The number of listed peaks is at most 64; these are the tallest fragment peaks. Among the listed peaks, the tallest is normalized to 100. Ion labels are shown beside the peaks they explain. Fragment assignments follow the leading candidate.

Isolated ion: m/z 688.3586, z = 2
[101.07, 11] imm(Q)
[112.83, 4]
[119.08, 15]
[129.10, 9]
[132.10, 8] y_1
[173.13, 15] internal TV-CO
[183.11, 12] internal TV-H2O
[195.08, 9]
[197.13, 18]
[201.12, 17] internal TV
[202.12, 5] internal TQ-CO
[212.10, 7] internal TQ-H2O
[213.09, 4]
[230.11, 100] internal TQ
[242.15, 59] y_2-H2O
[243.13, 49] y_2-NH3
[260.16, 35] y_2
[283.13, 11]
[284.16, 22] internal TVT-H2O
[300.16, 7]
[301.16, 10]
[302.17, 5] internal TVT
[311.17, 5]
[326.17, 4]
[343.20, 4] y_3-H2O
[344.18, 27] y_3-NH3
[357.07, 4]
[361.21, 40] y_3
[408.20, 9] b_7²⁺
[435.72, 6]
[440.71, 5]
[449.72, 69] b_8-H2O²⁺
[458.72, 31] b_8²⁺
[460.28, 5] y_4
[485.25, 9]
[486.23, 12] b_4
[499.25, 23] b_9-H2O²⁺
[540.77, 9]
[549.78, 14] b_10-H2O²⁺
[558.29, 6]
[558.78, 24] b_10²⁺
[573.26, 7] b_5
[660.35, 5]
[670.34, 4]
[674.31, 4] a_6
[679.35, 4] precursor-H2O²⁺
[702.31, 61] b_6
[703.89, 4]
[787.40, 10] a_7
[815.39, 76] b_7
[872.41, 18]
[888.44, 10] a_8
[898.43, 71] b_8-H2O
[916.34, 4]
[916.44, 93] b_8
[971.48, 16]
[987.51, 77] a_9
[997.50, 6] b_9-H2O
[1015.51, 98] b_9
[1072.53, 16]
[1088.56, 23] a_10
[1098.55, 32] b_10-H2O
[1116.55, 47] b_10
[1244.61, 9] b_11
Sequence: REAESELTVTQL (very strong)
Modifications: none
Molecular formula: C57H98N16O23
Matched intensity: 86%

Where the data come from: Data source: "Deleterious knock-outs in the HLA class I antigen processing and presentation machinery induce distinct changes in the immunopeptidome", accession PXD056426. Organism: Homo sapiens. Experimental condition: strain: HAP1; material: cultured cells; extract: HLA class I immunopeptides (W6/32 immunoprecipitation). These peptides were analyzed without prior protease digestion. The instrument in this experiment was Q Exactive HF; ions were fragmented by HCD.